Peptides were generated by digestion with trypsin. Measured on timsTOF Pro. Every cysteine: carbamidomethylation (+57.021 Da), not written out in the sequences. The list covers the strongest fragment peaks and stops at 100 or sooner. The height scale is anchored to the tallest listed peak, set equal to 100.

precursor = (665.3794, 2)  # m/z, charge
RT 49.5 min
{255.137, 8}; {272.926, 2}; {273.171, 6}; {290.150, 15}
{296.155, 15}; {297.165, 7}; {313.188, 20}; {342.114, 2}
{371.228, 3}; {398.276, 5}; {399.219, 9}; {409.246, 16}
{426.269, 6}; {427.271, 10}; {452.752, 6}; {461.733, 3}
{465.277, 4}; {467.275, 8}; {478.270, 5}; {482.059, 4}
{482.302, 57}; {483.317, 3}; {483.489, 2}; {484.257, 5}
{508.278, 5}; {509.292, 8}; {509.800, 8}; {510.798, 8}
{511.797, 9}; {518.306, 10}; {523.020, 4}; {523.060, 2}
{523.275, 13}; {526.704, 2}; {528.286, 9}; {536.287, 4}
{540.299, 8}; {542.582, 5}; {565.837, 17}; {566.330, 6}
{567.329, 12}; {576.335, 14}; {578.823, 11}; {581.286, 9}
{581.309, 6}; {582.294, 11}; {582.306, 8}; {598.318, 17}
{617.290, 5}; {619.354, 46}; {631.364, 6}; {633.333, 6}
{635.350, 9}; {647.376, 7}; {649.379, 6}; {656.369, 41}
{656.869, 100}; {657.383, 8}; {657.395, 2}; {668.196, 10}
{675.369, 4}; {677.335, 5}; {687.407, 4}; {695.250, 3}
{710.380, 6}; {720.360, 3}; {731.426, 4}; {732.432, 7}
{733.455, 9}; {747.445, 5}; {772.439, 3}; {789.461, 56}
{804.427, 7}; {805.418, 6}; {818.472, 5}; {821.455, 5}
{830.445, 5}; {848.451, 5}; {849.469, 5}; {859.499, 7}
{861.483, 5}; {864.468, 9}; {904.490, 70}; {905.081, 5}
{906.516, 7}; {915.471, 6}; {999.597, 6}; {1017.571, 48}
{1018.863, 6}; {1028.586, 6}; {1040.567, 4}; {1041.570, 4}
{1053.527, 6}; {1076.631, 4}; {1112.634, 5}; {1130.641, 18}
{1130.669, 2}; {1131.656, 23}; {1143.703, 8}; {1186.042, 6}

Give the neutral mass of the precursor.
1328.744 Da, i.e. (m/z − 1.00728) × 2.

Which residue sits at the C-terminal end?
Arginine [R].

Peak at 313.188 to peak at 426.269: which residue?
For a gap of 113.081, the match is leucine or isoleucine (L/I), with residue mass 113.084.

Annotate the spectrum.
296.155 b(3)-NH3 | 313.188 b(3) | 398.276 a(4) | 399.219 int LLDG | 409.246 b(4)-NH3 | 426.269 b(4) | 452.752 y(8)^2+ | 465.277 y(4)-NH3 | 482.302 y(4) | 509.292 y(9)^2+ | 523.275 b(5)-H2O | 565.837 y(10)^2+ | 581.286 b(6)-NH3 | 598.318 b(6) | 619.354 y(5) | 656.369 precursor-H2O^2+ | 656.869 precursor-NH3^2+ | 772.439 y(7)-NH3 | 789.461 y(7) | 830.445 b(8)-H2O | 848.451 b(8) | 904.490 y(8) | 1017.571 y(9) | 1040.567 b(10)-H2O | 1041.570 b(10)-NH3 | 1112.634 y(10)-H2O | 1130.669 y(10)

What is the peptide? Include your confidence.
* QALLDGLHPLPR - 99%

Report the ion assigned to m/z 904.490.
mz=904.490; ion=y(8); description=the last 8 residues (DGLHPLPR), charge 1+

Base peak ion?
The ion precursor-NH3^2+ accounts for m/z 656.869: the whole peptide after loss of ammonia.